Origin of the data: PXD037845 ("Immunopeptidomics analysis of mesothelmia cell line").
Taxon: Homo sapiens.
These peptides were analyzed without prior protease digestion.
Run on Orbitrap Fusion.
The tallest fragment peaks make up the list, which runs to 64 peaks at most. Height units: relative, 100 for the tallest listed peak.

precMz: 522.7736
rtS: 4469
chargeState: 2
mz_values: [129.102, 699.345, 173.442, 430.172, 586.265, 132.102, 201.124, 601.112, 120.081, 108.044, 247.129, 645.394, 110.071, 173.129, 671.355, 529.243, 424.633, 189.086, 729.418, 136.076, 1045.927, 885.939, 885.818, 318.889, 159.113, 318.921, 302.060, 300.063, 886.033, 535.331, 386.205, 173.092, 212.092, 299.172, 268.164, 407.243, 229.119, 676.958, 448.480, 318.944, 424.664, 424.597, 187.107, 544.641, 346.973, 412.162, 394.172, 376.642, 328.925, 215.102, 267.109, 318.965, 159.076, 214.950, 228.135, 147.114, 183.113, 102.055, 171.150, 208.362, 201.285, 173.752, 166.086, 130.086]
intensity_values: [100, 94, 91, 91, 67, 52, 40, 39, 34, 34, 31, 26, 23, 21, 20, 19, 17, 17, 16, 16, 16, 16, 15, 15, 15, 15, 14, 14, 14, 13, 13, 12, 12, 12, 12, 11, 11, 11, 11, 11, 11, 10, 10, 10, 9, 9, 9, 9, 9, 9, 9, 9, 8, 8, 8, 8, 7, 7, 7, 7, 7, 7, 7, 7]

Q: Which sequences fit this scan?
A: YEHVGIVDI
Reliability: 99%

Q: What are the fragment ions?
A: imm. E at 102.055 | imm. H at 110.071 | y1 at 132.102 | imm. Y at 136.076 | y2-H2O at 229.119 | y2 at 247.129 | internal HVGI at 407.243 | b3-H2O at 412.162 | b3 at 430.172 | b4 at 529.243 | b5 at 586.265 | a6 at 671.355 | b6 at 699.345

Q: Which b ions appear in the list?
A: b3, b4, b5 and b6.

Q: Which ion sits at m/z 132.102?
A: The peak at m/z 132.102 comes from y1, that is, the last residue (I), charge 1+.

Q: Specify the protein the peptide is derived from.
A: Sodium/hydrogen exchanger 1 (SLC9A1, P19634), residues 283 to 291.